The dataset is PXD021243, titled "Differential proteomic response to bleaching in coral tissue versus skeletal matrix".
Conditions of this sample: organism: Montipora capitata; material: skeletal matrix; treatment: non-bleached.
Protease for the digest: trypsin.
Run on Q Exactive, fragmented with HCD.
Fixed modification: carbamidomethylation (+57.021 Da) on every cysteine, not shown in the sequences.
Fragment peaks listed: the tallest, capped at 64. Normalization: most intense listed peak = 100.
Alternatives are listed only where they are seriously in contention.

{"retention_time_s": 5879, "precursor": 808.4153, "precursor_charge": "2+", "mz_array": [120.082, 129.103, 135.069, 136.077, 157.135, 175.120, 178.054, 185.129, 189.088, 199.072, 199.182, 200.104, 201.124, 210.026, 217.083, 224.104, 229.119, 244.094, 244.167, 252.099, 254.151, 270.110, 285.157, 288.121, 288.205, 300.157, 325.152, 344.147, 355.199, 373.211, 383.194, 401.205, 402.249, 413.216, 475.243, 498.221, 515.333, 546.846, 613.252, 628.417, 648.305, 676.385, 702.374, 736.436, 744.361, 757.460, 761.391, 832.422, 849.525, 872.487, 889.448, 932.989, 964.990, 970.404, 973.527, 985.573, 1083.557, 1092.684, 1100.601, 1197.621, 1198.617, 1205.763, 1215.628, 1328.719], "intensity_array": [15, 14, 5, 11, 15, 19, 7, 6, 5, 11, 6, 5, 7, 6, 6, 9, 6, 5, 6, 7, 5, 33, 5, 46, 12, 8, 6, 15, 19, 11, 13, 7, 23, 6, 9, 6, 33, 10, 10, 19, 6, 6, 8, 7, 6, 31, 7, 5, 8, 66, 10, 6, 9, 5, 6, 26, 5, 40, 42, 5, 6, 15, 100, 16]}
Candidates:
1. ESAIDDLDEILNIR [99%]
Elemental formula: C68H114N18O27
Calculated mass: 1614.8101 Da
Bond coverage: 12 of 13
Precursor neutral mass: 1614.816 Da
Specificity: one end was not made by the enzyme
Peak labels: 157.135 is int AI-CO, 175.120 is y1, 185.129 is int AI, 189.088 is a2, 199.072 is b2-H2O, 201.124 is int ID-CO, 217.083 is b2, 229.119 is int ID, 270.110 is b3-H2O, 288.121 is b3, 288.205 is y2, 300.157 is int AID, 344.147 is int IDD, 373.211 is a4, 383.194 is b4-H2O, 401.205 is b4, 402.249 is y3, 498.221 is b5-H2O, 515.333 is y4, 613.252 is b6-H2O, 628.417 is y5, 757.460 is y6, 872.487 is y7, 970.404 is b9-H2O, 985.573 is y8, 1100.601 is y9, 1197.621 is y10-H2O, 1198.617 is y10-H2O M+1, 1215.628 is y10, 1328.719 is y11